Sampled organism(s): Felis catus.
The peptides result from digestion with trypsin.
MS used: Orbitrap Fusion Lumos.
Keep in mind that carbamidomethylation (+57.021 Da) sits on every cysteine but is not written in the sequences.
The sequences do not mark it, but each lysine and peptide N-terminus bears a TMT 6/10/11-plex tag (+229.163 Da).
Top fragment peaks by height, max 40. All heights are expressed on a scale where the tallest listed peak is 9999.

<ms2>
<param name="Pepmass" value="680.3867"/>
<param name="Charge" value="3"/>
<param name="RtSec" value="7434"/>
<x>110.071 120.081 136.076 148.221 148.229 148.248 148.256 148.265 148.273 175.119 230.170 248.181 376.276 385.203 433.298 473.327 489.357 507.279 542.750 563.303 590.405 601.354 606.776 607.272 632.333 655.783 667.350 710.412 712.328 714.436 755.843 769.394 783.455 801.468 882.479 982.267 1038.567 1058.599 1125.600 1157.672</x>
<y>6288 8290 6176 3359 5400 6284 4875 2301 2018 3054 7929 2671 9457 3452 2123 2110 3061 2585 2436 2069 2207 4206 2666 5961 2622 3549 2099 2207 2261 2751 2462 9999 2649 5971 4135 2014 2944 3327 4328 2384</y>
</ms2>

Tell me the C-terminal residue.
Arginine (R).

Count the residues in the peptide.
Residue count: 18.

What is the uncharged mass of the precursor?
A neutral mass of 2038.138 Da follows from (m/z − 1.00728) × 3.

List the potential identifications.
GLGSGLSLSGVIHQELSR
ID confidence: very high, 99%

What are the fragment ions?
175.12 is y1, 632.33 is y5, 769.39 is y6, 385.20 is y6²⁺, 882.48 is y7, 1038.57 is y9, 1125.60 is y10, 563.30 is y10²⁺, 601.35 is b5, 714.44 is b6, 801.47 is b7, 1058.60 is b10, 1157.67 is b11, 783.46 is b7-H2O, 110.07 is H immonium, 230.17 is cleaved tag

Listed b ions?
b5, b6, b7, b10 and b11.

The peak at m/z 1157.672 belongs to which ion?
m/z 1157.672 is due to b11, that is, the first 11 residues (GLGSGLSLSGV), charge 1+.

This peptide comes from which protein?
Very long-chain specific acyl-CoA dehydrogenase, mitochondrial (ACADVL, A0ABI7XNW4), residues 542 to 559.